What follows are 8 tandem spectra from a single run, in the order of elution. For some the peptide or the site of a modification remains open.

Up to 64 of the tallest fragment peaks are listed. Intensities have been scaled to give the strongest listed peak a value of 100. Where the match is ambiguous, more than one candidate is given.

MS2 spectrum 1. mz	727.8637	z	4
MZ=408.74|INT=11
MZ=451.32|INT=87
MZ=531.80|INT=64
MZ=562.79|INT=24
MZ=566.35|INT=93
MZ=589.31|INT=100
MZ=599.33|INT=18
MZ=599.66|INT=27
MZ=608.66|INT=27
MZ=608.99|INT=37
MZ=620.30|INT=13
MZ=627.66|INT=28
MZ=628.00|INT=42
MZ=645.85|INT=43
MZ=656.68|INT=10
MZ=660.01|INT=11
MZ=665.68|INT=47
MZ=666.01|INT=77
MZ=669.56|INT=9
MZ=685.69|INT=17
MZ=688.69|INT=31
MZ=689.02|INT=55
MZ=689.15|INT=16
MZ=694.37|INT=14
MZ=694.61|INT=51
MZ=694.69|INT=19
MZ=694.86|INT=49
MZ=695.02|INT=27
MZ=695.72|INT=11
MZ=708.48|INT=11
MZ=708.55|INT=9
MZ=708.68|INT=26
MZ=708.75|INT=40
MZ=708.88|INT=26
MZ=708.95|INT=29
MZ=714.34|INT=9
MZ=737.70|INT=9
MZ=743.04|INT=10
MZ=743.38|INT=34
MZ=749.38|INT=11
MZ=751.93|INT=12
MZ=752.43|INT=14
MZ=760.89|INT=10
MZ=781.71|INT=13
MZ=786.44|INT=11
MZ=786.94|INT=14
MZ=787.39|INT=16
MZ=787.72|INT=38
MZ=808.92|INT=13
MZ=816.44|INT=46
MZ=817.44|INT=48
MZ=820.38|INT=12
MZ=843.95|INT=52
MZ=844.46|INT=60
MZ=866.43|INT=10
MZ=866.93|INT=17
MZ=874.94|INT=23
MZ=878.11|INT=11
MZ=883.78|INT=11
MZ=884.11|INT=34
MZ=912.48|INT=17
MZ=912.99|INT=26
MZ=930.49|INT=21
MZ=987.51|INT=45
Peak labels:
y1	451.32
y2	566.35
y4	816.44
y5	930.49
y6	987.51
y7++	562.79
y8++	620.30
y12++	866.43
b7++	531.80
b8++	589.31
b9++	645.85
b11++	751.93
y5-H2O	912.48
y11-H3PO4++	760.89
y13-H3PO4++	874.94
b5-H2O++	408.74
b12-H3PO4++	786.44
b13-H3PO4++	843.95
b11++ iso1	752.43
b12-H3PO4++ iso1	786.94
b13-H3PO4++ iso1	844.46
y12++ iso1	866.93
Candidate: [+304.2071]-GRTNTLDDIIVS[+79.9663]DHGNSYDK[+304.2071] [0.99]
Formula: C108[13C]14H197N30[15N]4O45P
Matched intensity: 43%
Taxon: Plasmodium falciparum

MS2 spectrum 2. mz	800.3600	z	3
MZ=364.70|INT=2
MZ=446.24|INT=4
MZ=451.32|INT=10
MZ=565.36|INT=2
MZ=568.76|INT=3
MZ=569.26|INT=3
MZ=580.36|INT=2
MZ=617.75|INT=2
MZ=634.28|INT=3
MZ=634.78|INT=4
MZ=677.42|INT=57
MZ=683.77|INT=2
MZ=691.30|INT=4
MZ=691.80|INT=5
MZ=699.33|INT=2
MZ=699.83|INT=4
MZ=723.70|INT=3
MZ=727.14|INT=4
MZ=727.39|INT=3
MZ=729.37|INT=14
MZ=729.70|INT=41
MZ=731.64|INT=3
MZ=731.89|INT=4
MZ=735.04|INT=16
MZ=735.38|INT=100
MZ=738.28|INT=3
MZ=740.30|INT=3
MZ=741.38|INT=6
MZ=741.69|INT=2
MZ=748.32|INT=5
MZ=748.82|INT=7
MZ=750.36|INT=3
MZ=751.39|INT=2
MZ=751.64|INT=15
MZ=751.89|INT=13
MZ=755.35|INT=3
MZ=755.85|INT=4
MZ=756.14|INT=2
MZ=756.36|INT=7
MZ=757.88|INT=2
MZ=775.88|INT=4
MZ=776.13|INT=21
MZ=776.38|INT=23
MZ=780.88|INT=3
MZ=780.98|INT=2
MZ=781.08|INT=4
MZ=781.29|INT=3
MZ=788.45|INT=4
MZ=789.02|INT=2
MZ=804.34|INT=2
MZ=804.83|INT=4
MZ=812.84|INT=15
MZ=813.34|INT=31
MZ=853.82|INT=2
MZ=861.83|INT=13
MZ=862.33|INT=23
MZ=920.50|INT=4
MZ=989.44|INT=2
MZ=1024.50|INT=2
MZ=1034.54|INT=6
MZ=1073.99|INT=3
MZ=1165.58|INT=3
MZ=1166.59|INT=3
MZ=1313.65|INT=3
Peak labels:
y1	451.32
y2	580.36
y3	677.42
y5	920.50
y6	1034.54
y7	1165.58
b6++	617.75
b10++	861.83
y4-H2O	788.45
y10-NH3++	813.34
b5-H3PO4	989.44
b6-H3PO4++	568.76
b7-H3PO4++	634.28
b8-H3PO4++	691.30
b9-H3PO4++	748.32
b10-H3PO4++	812.84
b6-H3PO4++ iso1	569.26
b8-H3PO4++ iso1	691.80
b9-H3PO4++ iso1	748.82
b10++ iso1	862.33
y7 iso1	1166.59
Candidate: [+304.2071]-S[+79.9663]RES[+79.9663]YFMNNEPEK[+304.2071] [0.65]; alternatively [+304.2071]-S[+79.9663]RESY[+79.9663]FMNNEPEK[+304.2071] [0.35]
Positional isomers that this scan does not fully resolve.
Taxon: Plasmodium falciparum

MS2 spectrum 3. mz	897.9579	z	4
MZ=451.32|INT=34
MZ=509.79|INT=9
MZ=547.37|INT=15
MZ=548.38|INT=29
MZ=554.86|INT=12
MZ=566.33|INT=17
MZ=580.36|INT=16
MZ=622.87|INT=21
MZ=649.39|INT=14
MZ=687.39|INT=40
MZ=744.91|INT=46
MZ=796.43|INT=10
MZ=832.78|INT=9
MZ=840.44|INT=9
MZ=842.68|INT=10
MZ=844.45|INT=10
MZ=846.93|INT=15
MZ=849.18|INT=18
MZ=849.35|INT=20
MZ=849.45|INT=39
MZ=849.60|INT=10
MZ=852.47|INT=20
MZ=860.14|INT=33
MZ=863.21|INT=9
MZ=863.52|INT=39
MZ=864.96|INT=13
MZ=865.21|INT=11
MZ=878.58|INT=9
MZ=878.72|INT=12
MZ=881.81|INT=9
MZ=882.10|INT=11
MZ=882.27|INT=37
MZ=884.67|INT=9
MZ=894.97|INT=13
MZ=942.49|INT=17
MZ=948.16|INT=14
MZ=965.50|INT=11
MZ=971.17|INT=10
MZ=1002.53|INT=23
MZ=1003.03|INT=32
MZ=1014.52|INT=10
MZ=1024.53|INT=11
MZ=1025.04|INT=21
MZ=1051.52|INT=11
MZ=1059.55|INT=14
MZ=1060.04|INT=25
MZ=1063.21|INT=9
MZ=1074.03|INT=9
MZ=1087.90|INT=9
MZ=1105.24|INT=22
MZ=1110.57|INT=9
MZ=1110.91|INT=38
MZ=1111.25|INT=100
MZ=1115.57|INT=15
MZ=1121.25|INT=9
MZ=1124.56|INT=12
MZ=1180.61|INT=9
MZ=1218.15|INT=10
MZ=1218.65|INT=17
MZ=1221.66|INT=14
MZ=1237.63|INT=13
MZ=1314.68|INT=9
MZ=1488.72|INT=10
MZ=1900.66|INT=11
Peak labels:
y1	451.32
y2	580.36
y15++	1051.52
b6++	509.79
b7++	566.33
b8++	622.87
b9++	687.39
b20++	1314.68
b22+++	948.16
y3-H3PO4	649.39
y5-H3PO4	863.52
y12-H3PO4++	852.47
y15-H3PO4++	1002.53
y16-H3PO4++	1059.55
y18-H3PO4++	1180.61
b14-NH3++	942.49
y15-H3PO4++ iso1	1003.03
y16-H3PO4++ iso1	1060.04
Candidate: [+304.2071]-VNRENTILENGNEINVNREDTIS[+79.9663]EK[+304.2071] [0.85]; alternatively something unlisted [0.15]
Formula: C134[13C]14H249N40[15N]4O56P
Matched intensity: 32%
Taxon: Plasmodium falciparum

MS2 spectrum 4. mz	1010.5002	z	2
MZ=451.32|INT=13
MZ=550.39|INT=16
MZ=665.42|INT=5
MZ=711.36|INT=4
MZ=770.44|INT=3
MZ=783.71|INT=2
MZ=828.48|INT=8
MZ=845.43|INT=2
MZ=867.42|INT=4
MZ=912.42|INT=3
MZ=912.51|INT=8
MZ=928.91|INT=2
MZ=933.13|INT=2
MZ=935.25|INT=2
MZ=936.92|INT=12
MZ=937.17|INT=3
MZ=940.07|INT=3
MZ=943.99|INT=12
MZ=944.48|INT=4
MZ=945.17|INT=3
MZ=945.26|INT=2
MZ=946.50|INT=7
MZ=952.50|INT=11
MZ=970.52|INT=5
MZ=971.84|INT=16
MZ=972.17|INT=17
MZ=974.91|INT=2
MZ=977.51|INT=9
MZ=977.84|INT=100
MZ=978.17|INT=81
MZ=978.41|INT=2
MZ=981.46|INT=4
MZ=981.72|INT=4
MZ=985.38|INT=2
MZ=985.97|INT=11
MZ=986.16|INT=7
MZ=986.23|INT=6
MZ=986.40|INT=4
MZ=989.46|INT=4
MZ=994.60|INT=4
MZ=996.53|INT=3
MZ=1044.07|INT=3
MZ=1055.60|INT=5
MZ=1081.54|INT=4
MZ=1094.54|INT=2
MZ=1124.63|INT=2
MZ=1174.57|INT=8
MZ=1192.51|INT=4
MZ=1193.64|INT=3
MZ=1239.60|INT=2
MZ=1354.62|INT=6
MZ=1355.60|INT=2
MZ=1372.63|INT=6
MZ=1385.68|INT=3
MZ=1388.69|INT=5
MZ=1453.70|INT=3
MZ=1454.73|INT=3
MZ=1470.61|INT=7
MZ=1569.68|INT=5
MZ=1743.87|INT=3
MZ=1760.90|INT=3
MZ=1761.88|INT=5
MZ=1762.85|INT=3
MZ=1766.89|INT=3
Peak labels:
y1	451.32
y2	550.39
y3	665.42
y4	828.48
y6	1055.60
b3	711.36
b7	1192.51
b9	1470.61
b10	1569.68
y7-H3PO4	1124.63
b5-H3PO4	867.42
b6-H3PO4	981.46
b7-H3PO4	1094.54
b9-H3PO4	1372.63
Candidate: [+304.2071]-YENSS[+79.9663]NIYDVK[+304.2071] [0.75]; alternatively [+304.2071]-YENS[+79.9663]SNIYDVK[+304.2071] [0.25]
Positional isomers that this scan does not fully resolve.
Taxon: Plasmodium falciparum

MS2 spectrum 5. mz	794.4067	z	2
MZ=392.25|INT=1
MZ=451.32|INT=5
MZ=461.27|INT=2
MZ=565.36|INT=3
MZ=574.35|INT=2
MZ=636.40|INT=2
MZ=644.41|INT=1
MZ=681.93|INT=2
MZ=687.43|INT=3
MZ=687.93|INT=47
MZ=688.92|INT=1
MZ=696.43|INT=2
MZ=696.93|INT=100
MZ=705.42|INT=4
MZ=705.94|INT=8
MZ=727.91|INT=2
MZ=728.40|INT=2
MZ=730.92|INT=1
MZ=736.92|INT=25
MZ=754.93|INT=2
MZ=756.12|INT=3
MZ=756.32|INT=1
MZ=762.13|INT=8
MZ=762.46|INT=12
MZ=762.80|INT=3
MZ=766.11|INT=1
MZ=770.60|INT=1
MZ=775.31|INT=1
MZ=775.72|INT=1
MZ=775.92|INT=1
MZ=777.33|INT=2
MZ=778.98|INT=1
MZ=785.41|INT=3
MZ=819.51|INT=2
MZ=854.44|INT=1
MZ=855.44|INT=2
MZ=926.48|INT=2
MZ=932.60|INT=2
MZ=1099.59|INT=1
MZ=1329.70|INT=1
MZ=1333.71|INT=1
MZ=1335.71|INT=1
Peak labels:
y1	451.32
y2	565.36
y3	636.40
b1	392.25
b4	785.41
y4-H3PO4	705.42
b2-H3PO4	461.27
b3-H3PO4	574.35
b4-H3PO4	687.43
b5-H3PO4	854.44
Candidate: [+304.2071]-SS[+79.9663]LIS[+79.9663]ANK[+304.2071] [0.55]; alternatively [+304.2071]-SS[+79.9663]IIS[+79.9663]ANK[+304.2071] [0.30]
The sequence fits with Ile and with Leu.

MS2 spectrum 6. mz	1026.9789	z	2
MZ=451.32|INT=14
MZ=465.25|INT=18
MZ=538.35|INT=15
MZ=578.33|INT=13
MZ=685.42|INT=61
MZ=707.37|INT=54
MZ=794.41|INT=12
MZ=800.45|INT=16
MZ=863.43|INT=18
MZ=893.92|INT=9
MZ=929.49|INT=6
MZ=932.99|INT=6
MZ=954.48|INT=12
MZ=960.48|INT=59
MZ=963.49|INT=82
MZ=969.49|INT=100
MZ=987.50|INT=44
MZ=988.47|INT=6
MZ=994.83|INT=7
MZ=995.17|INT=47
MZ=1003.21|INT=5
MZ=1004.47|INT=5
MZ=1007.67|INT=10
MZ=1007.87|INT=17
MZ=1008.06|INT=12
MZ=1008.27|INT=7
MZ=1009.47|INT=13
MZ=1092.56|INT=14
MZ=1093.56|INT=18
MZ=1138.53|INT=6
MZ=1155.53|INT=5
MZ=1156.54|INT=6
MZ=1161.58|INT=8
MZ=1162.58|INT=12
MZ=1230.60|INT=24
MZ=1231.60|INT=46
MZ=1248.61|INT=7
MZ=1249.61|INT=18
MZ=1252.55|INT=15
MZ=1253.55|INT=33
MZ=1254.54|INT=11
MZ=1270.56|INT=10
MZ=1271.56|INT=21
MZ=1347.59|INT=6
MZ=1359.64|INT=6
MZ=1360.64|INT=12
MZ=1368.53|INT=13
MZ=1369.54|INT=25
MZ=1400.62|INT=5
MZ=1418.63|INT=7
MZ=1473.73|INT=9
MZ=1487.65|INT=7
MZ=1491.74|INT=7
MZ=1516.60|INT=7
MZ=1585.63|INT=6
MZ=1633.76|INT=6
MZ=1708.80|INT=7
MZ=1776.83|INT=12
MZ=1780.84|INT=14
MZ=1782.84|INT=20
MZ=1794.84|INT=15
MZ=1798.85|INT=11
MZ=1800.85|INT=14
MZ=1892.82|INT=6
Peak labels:
y1	451.32
y2	538.35
y3	685.42
y4	800.45
y5	929.49
y6	1092.56
b1	465.25
b2	578.33
b3	707.37
b4	794.41
b8	1368.53
y7-H3PO4	1161.58
y8-H3PO4	1248.61
b5-H3PO4	863.43
b7-H3PO4	1155.53
b8-H3PO4	1270.56
y6 iso1	1093.56
b7-H3PO4 iso1	1156.54
Candidate: [+304.2071]-C[+57.0215]IESS[+79.9663]YEDFSK[+304.2071] [0.99]
Formula: C74[13C]14H136N15[15N]4O32PS
Matched intensity: 27%
Taxon: Plasmodium falciparum

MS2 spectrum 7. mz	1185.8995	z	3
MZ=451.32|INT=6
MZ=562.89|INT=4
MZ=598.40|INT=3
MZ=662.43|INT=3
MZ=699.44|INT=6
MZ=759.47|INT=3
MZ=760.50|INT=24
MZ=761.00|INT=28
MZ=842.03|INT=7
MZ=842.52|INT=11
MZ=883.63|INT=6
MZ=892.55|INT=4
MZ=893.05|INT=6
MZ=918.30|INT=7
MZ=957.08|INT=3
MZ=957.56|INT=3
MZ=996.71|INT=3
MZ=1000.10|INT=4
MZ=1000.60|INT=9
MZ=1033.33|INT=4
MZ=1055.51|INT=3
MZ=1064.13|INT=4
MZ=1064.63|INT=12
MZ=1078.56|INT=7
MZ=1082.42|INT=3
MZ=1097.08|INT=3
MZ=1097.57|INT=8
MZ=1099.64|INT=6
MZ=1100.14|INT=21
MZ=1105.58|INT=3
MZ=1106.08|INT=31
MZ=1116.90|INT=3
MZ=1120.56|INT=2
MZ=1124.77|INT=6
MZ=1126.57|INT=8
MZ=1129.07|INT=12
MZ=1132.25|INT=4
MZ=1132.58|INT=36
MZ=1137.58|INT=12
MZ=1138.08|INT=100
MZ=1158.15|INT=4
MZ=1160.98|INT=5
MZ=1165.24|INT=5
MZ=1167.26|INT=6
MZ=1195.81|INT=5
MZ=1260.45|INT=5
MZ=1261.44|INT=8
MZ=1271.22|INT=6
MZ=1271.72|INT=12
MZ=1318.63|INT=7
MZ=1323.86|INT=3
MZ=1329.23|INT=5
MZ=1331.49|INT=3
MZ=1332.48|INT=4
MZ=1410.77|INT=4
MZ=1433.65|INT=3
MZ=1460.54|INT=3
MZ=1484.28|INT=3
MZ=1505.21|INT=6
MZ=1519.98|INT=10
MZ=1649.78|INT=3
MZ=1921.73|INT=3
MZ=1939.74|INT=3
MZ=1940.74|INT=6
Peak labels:
y1	451.32
y2	883.63
y3	996.71
y5	1124.77
y5++	562.89
y6	1195.81
y6++	598.40
y7	1323.86
y7++	662.43
y9	1519.98
y9++	760.50
y10++	842.03
y11++	892.55
y13++	1000.10
y15++	1064.13
y16++	1099.64
b7-H3PO4	918.30
b10-H3PO4	1260.45
b11-H3PO4	1331.49
y9++ iso1	761.00
y11++ iso1	893.05
Candidate: [+42.0106]-S[+79.9663]DHEM[+15.9949]YDNIDAGASQTYPVQAGAIK[+304.2071]K[+304.2071] [0.99]
Formula: C138[13C]14H238N35[15N]4O54PS
Matched intensity: 26%
Taxon: Plasmodium falciparum

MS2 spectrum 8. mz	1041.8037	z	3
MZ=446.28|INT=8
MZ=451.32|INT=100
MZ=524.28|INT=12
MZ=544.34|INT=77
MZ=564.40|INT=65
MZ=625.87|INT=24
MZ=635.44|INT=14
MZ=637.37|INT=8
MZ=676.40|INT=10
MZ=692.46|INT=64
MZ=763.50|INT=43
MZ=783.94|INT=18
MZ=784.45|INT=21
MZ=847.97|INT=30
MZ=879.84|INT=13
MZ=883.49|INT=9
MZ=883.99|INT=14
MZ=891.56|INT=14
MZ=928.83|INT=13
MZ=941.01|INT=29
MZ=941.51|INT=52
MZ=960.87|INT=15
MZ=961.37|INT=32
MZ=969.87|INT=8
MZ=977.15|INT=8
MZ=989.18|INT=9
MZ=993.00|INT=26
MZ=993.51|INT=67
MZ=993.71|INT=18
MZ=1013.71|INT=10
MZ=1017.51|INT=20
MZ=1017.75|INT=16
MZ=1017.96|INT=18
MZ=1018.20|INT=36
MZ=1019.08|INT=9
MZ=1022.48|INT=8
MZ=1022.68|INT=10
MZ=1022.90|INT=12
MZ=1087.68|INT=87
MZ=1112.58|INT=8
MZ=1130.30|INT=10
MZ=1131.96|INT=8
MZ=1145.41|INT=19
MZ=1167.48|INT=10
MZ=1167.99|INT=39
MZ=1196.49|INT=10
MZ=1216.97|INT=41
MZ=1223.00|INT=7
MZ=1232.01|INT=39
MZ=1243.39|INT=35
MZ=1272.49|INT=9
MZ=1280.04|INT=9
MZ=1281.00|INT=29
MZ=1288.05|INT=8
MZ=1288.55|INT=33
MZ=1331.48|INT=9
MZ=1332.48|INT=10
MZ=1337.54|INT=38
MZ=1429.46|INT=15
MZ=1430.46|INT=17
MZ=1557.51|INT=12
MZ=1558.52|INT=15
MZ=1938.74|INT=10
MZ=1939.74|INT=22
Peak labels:
y1	451.32
y2	564.40
y3	635.44
y4	692.46
y5	763.50
y6	891.56
y6++	446.28
y8	1087.68
y8++	544.34
y9++	625.87
y10++	676.40
y12++	783.94
y14++	847.97
y15++	883.49
y16++	941.01
b8	1130.30
b9	1243.39
b11	1429.46
b13	1557.51
b9-H3PO4	1145.41
b11-H3PO4	1331.48
b16-NH3++	928.83
b17-H3PO4	1938.74
b17-H3PO4++	969.87
b20-H3PO4++	1131.96
b21-H3PO4++	1167.48
b24-H3PO4++	1288.05
internal-PVQAGA	524.28
y12++ iso1	784.45
y15++ iso1	883.99
y16++ iso1	941.51
b11-H3PO4 iso1	1332.48
b11 iso1	1430.46
b13 iso1	1558.52
b17-H3PO4 iso1	1939.74
Candidate: [+42.0106]-S[+79.9663]DHEM[+15.9949]YDNIDAGASQTYPVQAGAIK[+304.2071] [0.95]
Formula: C124[13C]7H201N32[15N]2O50PS
Matched intensity: 61%
Taxon: Plasmodium falciparum

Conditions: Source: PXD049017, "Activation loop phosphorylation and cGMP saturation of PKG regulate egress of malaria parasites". The sample analysed here came from Plasmodium falciparum 3D7. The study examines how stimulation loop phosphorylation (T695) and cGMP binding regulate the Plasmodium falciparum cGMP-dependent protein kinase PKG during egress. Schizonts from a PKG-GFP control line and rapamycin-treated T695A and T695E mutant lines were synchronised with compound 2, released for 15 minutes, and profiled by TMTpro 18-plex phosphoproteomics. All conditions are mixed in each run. Recorded for this sample: strain: 3D7; material: schizonts; treatment: compound 2 for 2 h then washout for 15 min; extract: phosphopeptides (SMOAC TiO2 and Fe-NTA), high pH reversed-phase fraction; tmt mix: PKG-GFP control, pkg T695A and pkg T695E lines (rapamycin treated), 3 biological x 2 technical replicates; fraction: 4. The protein sample was treated with trypsin for digestion. Instrument: Orbitrap Eclipse (fragmentation by CID).